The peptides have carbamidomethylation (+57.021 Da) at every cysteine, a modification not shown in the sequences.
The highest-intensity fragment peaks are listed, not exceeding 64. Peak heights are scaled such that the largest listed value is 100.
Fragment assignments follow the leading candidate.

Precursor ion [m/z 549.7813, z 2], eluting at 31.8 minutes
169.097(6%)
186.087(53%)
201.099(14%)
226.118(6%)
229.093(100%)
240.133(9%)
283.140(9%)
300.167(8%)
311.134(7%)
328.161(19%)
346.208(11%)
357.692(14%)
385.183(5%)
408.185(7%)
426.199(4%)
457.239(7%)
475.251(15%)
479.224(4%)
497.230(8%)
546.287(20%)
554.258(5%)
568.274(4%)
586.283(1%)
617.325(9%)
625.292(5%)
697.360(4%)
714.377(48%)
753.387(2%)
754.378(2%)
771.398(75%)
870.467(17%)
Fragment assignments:
ion	m/z
y3 +QAK	346.208
y4 +E	475.251
y5 +A	546.287
y6 +A	617.325
y7 +P	714.377
y7^2	357.692
y8 +G	771.398
y9 +V	870.467
b2 +(carb)-GQ	229.093
b3 +V	328.161
b4 +G	385.183
y4-18	457.239
y8-18	753.387
y8-17	754.378
b3-17	311.134
a2	201.099
a3	300.167
int(PA)	169.097
int(GPA)	226.118
int(PAA)	240.133
int(PAAEQA)	568.274
Likeliest peptide: (carb)-GQVGPAAEQAK - 85%
Modifications: carbamylation on the N-terminus
Elemental formula: C45H75N15O17
Calculated monoisotopic mass: 1097.5465 Da
Mass error: +1.4 ppm
Share of listed intensity explained: 80%
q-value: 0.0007
From protein: Apolipoprotein A-I (APOA1, B5XBH3)
Order taken from the database: G1-Q2, Q9-K11

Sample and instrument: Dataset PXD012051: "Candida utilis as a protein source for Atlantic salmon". The biological source of the sample is Salmo salar. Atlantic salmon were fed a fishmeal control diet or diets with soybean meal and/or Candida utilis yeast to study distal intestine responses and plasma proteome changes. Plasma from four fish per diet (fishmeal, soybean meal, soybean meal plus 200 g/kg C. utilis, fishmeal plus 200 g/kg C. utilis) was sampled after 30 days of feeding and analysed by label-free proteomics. Sample conditions: material: blood plasma. The proteins underwent trypsin digestion. Acquisition was done on Q Exactive.